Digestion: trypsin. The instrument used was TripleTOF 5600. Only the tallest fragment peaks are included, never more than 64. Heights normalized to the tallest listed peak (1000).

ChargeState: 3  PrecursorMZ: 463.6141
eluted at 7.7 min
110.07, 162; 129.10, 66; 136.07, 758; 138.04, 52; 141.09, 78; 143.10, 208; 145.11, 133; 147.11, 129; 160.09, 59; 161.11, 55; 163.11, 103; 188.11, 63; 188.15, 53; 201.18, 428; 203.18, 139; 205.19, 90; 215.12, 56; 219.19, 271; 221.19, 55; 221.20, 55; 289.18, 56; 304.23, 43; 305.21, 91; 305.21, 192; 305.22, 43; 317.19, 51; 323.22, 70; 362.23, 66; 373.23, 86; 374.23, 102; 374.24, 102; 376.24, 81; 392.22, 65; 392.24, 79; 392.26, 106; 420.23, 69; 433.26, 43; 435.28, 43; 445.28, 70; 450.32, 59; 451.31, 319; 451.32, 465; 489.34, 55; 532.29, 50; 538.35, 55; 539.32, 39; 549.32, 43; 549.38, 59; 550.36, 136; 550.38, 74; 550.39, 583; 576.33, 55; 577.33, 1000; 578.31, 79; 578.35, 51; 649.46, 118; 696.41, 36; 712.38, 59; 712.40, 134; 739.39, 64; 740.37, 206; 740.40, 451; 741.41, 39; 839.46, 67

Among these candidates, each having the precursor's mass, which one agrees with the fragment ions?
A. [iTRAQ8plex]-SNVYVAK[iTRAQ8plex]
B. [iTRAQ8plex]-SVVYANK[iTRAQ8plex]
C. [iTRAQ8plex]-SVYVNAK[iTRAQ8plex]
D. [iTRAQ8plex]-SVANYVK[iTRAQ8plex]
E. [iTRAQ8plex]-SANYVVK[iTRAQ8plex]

[iTRAQ8plex]-SANYVVK[iTRAQ8plex] (E).

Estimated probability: 0.99
Peaks accounted for: Y immonium (136.07); b1 (392.24); y1 (451.32); y2 (550.39); b3 (577.33); y3 (649.46); b5 (839.46)